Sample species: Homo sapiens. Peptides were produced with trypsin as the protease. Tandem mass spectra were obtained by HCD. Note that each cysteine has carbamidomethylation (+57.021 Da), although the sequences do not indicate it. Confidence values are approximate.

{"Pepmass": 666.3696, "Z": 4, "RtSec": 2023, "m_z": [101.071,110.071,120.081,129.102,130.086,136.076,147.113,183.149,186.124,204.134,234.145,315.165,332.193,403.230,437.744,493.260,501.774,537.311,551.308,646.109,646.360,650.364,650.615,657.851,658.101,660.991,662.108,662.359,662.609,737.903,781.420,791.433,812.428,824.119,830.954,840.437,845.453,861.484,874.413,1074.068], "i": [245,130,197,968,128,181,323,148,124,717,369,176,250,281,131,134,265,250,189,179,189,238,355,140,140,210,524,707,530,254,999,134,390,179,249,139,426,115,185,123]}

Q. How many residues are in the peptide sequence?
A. It has 23 residues.

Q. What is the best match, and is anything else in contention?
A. KVERLTM[Oxidation]QVSSLQREPFTIAQGK
Match confidence: 99%

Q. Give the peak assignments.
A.
y(14)++	781.420
y(1)-H2O	129.102
y(2)	204.134
prec-NH3++++ isotope	662.359
prec-NH3++++ 2nd isotope	662.609
prec-NH3++++	662.108
y(22)+++	845.453
y(21)+++	812.428
prec-CH4SO++++ isotope	650.615
y(1)	147.113
y(4)	403.230
b(8)++	501.774
y(13)++	737.903
y(3)	332.193
y(15)++	830.954
Imm-Q	101.071
prec-CH4SO++++	650.364
Imm-F	120.081
b(9)++	551.308
y(3)-NH3	315.165
b(8)-NH3++	493.260
b(7)++	437.744
y(1)-NH3	130.086
y(2)-H2O	186.124
b(18)++	1074.068
y(8)	861.484

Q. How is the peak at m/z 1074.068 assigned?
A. m/z 1074.068, ion b(18)++, the first 18 residues (KVERLTMQVSSLQREPFT), charge 2+.

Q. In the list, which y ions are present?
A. y1, y2, y3, y4, y8, y13, y14, y15, y21 and y22.

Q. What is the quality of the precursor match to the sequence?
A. Error in ppm: +8.3 (calculated m/z 666.3641).